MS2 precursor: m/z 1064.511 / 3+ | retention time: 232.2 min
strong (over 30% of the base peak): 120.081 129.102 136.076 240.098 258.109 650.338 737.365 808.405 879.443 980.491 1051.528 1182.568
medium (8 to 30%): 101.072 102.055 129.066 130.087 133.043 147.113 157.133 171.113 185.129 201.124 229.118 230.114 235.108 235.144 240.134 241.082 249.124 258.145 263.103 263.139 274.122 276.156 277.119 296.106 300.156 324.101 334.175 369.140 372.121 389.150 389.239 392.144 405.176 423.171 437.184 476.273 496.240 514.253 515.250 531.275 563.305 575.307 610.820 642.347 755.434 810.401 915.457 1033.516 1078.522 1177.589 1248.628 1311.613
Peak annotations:
147.11  y1
276.16  y2
389.24  y3
476.27  y4
563.31  y5
650.34  y6
737.37  y7
808.41  y8
879.44  y9
980.49  y10
1051.53  y11
1182.57  y12
1311.61  y13
129.10  y1-H2O
130.09  y1-NH3
258.15  y2-H2O
1033.52  y11-H2O
810.40  b13-H2O^2
157.13  int. AL-CO
171.11  int. VA
185.13  int. AL
201.12  int. SL
229.12  int. LD
230.11  int. AAS
235.11  int. DF-CO
235.14  int. YV-CO
249.12  int. FE-CO
263.10  int. DF
263.14  int. YV
274.12  int. LC[Carbamidomethyl]
277.12  int. FE
296.11  int. C[Carbamidomethyl]Y-CO
300.16  int. ALD
324.10  int. C[Carbamidomethyl]Y
334.18  int. YVA
392.14  int. DFE
423.17  int. C[Carbamidomethyl]YV
437.18  int. LC[Carbamidomethyl]Y
102.06  immonium E
120.08  immonium F
133.04  immonium C(cam)
136.08  immonium Y
Sequences that fit:
1. [Acetyl]-DIKEKLC[Carbamidomethyl]YVALDFENEMATAASSSSLEK (0.85)
Elemental formula: C137H219N33O50S2; Theoretical neutral mass: 3190.5050 Da; Explained intensity: 76%; Measured neutral mass: 3190.511 Da; Order not fixed by the main ion series: D1-N15

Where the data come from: Species of origin: Homo sapiens. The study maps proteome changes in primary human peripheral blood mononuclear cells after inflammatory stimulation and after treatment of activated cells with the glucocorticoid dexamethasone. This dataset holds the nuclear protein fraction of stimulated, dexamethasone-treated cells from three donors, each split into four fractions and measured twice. The sample: material: peripheral blood mononuclear cells; treatment: inflammatory stimulation plus dexamethasone; extract: nuclear proteins; method: Q Exactive LC-MS/MS. Digestion of the proteins employed trypsin. Spectra were acquired by HCD fragmentation.